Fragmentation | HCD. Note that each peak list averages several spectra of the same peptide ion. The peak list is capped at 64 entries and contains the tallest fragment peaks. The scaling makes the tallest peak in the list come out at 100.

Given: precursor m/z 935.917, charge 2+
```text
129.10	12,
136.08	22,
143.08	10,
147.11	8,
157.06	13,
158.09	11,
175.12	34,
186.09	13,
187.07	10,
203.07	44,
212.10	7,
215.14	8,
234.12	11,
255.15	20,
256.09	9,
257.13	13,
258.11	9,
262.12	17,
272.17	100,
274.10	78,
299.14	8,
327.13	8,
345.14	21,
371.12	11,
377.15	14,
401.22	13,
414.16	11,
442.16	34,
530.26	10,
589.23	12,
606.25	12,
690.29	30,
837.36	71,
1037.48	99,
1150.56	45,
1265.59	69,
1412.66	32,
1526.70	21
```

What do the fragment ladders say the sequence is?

The precursor has m/z 935.917 and charge 2+, which gives a neutral mass of 1869.819 Da.

The y series is read from the C-terminus and starts from water plus a proton (19.018):
y1 175.12: +156.10 = R
y2 272.17: +97.05 = P
y3 401.22: +129.05 = E
y4 530.26: +129.04 = E
y? 690.29: +160.03 = tentatively C + G, order unknown
y? 837.36: +147.07 = F
y? 1037.48: +200.12 = tentatively L/I + S, or T + V, order unknown
y? 1150.56: +113.08 = L/I
y? 1265.59: +115.03 = D
y? 1412.66: +147.07 = F
y? 1526.70: +114.04 = N
From the final y ion to the full peptide (MH+): 344.13 = a gap, not read here

b ions in order from the N-terminus, measured from a proton (1.007):
b2 203.07: +202.06 = tentatively A + M, or C + V, or D + S, order unknown
b3 274.10: +71.03 = A
b4 345.14: +71.04 = A
b6 606.25: +261.11 = tentatively F + N, order unknown

That gives <202.06>AANFDL<200.12>F<160.03>EEPR; these steps do not settle the rest. L is written for L/I.

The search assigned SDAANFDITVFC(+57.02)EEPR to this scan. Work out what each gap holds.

SD weighs 202.059, for the gap of 202.06.
TV weighs 200.116, for the gap of 200.12.
C(+57.02) weighs 160.031, for the gap of 160.03.
Peptide mass: 1869.820 Da (calculated).

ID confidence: high, 99%
Fragment ions: 175.12 is y1 | 272.17 is y2 | 401.22 is y3 | 530.26 is y4 | 690.29 is y5 | 837.36 is y6 | 1037.48 is y8 | 1150.56 is y9 | 1265.59 is y10 | 1412.66 is y11 | 1526.70 is y12 | 203.07 is b2 | 274.10 is b3 | 345.14 is b4 | 606.25 is b6 | 158.09 is y1-NH3 | 255.15 is y2-NH3 | 256.09 is b3-H2O | 327.13 is b4-H2O | 442.16 is b5-NH3 | 589.23 is b6-NH3 | 143.08 is internal-AA | 186.09 is internal-AN | 187.07 is internal-DA | 215.14 is internal-IT | 234.12 is internal-NF-CO | 257.13 is internal-AAN | 258.11 is internal-DAA | 262.12 is internal-NF | 377.15 is internal-NFD